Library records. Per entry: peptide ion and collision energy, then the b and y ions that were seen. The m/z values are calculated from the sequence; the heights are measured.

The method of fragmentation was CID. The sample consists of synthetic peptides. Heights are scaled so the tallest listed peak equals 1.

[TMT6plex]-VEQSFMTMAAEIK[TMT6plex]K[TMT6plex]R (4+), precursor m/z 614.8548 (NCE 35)
[
329.239:0.050 [b1]
334.911:0.110 [y4³⁺]
401.604:0.070 [y6³⁺]
425.283:0.030 [y7³⁺]
445.321:0.010 [y3²⁺]
458.281:0.080 [b2]
468.964:0.100 [y8³⁺]
501.863:0.050 [y4²⁺]
502.646:0.320 [y9³⁺]
546.326:0.080 [y10³⁺]
566.384:0.100 [y5²⁺]
586.340:0.100 [b3]
595.349:0.120 [y11³⁺]
601.903:0.220 [y6²⁺]
624.360:0.050 [y12³⁺]
637.421:0.350 [y7²⁺]
667.046:0.030 [y13³⁺]
673.372:0.270 [b4]
702.942:0.570 [y8²⁺]
710.060:0.020 [y14³⁺]
753.466:1.000 [y9²⁺]
761.433:0.140 [b14³⁺]
818.986:0.540 [y10²⁺]
820.440:0.550 [b5]
892.520:0.090 [y11²⁺]
936.036:0.070 [y12²⁺]
951.481:0.100 [b6]
1000.065:0.030 [y13²⁺]
1052.528:0.050 [b7]
1064.587:0.030 [y14²⁺]
]

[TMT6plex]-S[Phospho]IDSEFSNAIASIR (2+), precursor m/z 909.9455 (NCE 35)
[
288.203:0.020 [y2]
375.235:0.080 [y3]
397.169:0.060 [b1]
416.238:0.020 [y8²⁺]
446.272:0.130 [y4]
489.772:0.040 [y9²⁺]
510.253:0.030 [b2]
554.293:0.020 [y10²⁺]
559.356:0.100 [y5]
597.809:0.030 [y11²⁺]
625.280:0.340 [b3]
630.393:0.150 [y6]
655.323:0.040 [y12²⁺]
711.865:0.040 [y13²⁺]
712.312:0.070 [b4]
744.436:0.190 [y7]
831.468:0.380 [y8]
841.354:0.170 [b5]
978.537:0.350 [y9]
988.423:0.130 [b6]
1075.455:0.040 [b7]
1107.579:0.160 [y10]
1189.498:0.030 [b8]
1194.611:1.000 [y11]
1260.535:0.080 [b9]
1309.638:0.170 [y12]
1373.619:0.100 [b10]
1422.722:0.220 [y13]
1444.656:0.090 [b11]
1531.688:0.020 [b12]
1644.772:0.030 [b13]
]

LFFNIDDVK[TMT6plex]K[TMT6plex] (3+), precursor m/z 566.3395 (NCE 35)
[
261.160:0.090 [b2]
367.270:0.260 [y2²⁺]
376.276:0.070 [y1]
408.228:0.020 [b3]
416.805:0.100 [y3²⁺]
474.318:0.080 [y4²⁺]
522.271:0.050 [b4]
531.832:1.000 [y5²⁺]
588.374:0.220 [y6²⁺]
635.355:0.080 [b5]
645.395:0.330 [y7²⁺]
661.371:0.050 [b9²⁺]
718.929:0.880 [y8²⁺]
750.382:0.010 [b6]
792.464:0.040 [y9²⁺]
947.629:0.010 [y4]
964.477:0.010 [b8]
]